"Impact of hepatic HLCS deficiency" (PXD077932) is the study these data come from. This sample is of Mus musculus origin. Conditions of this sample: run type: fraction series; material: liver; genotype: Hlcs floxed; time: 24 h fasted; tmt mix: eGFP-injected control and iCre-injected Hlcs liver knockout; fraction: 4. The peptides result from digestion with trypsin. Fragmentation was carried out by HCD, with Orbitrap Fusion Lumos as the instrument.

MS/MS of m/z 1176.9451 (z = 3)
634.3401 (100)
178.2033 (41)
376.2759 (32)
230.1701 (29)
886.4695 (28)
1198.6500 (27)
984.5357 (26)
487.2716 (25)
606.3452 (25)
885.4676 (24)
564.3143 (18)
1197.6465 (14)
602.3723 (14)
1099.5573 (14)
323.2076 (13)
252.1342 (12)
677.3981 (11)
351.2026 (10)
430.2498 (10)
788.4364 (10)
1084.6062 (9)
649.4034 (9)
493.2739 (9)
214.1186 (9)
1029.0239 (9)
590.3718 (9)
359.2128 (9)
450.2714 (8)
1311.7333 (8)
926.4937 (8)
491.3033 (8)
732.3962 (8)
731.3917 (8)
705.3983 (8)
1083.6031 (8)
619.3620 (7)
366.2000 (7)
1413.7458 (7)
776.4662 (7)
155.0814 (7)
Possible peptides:
- (tmt)-EAGFPPGVVNIVPGYGPTAGAAISSHM(ox)DVDK(tmt) as its M+1 isotope (70%)
- (tmt)-EAGFPPGVVN(deam)IVPGYGPTAGAAISSHM(ox)DVDK(tmt) (10%)
Measured neutral mass: 3527.813 Da (M+1 peak)
Interpreted peaks (first sequence):
155.08	int(PG)
214.12	int(VN)
230.17	tag ion
252.13	int(PPG)
351.20	int(PPGV)
359.21	b1
376.28	y1
430.25	b2
450.27	int(PPGVV)
487.27	b3
491.30	y2
564.31	int(PPGVVN)
590.37	y3
606.35	a4
634.34	b4
705.40	y4
731.39	b5
732.40	b5+i
788.44	y5-CH4SO
885.47	b7
886.47	b7+i
984.54	b8
1083.60	b9
1084.61	b9+i
1099.56	y8-CH4SO
1197.65	b10
1198.65	b10+i